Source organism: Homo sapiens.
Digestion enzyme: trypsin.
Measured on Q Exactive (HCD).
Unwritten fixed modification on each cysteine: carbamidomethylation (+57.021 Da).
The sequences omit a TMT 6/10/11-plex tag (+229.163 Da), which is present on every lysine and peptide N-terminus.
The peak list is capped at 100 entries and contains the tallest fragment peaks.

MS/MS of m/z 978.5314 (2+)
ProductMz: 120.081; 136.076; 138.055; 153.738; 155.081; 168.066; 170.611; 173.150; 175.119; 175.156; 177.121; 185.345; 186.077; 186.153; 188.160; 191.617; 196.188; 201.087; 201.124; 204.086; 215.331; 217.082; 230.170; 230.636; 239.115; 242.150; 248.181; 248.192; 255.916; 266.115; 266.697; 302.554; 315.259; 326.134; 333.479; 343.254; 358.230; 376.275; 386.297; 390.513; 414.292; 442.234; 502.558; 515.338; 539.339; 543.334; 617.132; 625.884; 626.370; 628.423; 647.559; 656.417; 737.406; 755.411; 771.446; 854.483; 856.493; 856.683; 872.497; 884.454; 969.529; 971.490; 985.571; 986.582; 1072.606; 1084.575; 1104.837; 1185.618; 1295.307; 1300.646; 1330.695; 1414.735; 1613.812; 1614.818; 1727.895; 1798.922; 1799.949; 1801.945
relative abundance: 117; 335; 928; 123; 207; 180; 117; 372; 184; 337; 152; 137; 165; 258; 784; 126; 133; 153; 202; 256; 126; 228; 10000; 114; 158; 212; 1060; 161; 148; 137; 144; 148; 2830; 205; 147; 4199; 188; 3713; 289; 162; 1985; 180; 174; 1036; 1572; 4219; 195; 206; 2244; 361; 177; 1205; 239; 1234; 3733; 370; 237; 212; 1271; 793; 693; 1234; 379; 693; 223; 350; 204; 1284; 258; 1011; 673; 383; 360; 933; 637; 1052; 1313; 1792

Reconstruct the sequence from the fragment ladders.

Given a precursor m/z of 978.5314 and a charge of 2+, the neutral mass equals 1955.048 Da.

y series, read from the C-terminus, beginning at water plus a proton (19.018):
y1 376.275: +357.257 = K(+229.16)
y2 539.339: +163.064 = Y
y3 626.370: +87.031 = S
y4 755.411: +129.041 = E
y5 884.454: +129.043 = E
y6 971.490: +87.036 = S
y7 1084.575: +113.085 = L/I
y8 1185.618: +101.043 = T
y9 1300.646: +115.028 = D
y? 1613.812: +313.166 = a stretch that the mass alone does not identify
Remainder from the last y ion to MH+: 342.24 = L/I with the terminal +229.16

b series (read from the N-terminus; start 1.007, a proton):
b1 343.254: +342.247 = L/I with the terminal +229.16
b2 414.292: +71.038 = A
b3 543.334: +129.042 = E
b4 656.417: +113.083 = L/I
b5 771.446: +115.029 = D
b6 872.497: +101.051 = T
b7 985.571: +113.074 = L/I
b8 1072.606: +87.035 = S
b10 1330.695: +258.089 = perhaps E + E
Between the last b ion and the whole peptide (MH+ - H2O): 607.35 = a stretch that the mass alone does not identify

The match is IAELDTLSEESYK (calculated mass 1955.050 Da). The ladders do not distinguish L from I.

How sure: firm, 99%
Peak annotations: [(136.076, "immonium Y"), (201.087, "internal AE"), (201.124, "internal LS"), (217.082, "internal DT"), (230.170, "intact tag"), (315.259, "a1"), (343.254, "b1"), (376.275, "y1"), (386.297, "a2"), (414.292, "b2"), (515.338, "a3"), (539.339, "y2"), (543.334, "b3"), (626.370, "y3"), (628.423, "a4"), (656.417, "b4"), (737.406, "y4-18"), (755.411, "y4"), (771.446, "b5"), (854.483, "b6-18"), (872.497, "b6"), (884.454, "y5"), (969.529, "prec-18(2+)"), (971.490, "y6"), (985.571, "b7"), (1072.606, "b8"), (1084.575, "y7"), (1185.618, "y8"), (1300.646, "y9"), (1330.695, "b10"), (1613.812, "y12")]